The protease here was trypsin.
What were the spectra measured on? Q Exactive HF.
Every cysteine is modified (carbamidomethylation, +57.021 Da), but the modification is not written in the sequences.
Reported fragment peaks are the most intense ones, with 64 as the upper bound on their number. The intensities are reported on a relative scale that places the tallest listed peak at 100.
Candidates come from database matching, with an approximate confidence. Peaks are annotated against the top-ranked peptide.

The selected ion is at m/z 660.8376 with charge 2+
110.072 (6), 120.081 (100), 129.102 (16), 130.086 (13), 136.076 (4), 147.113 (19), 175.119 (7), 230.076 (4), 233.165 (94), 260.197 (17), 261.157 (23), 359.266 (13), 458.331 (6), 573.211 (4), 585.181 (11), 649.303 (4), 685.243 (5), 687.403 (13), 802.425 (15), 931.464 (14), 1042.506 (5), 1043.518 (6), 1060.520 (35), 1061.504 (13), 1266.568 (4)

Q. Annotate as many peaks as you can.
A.
120.081 → immonium F
129.102 → y1-18
130.086 → y1-17
147.113 → y1
230.076 → internal DN
233.165 → a2
260.197 → y2
261.157 → b2
359.266 → y3
458.331 → y4
687.403 → y6
802.425 → y7
931.464 → y8
1042.506 → y9-18
1043.518 → y9-18+i
1060.520 → y9

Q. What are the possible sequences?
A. FIEEDNDVVIK
ID confidence: very high

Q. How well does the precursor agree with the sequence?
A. Compared with the calculated m/z (660.8377), the error amounts to -0.2 ppm.

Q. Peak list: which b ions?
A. b2.

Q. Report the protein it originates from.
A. Protein translocase subunit SecA (secA, Q8DSF0), residues 562 to 572.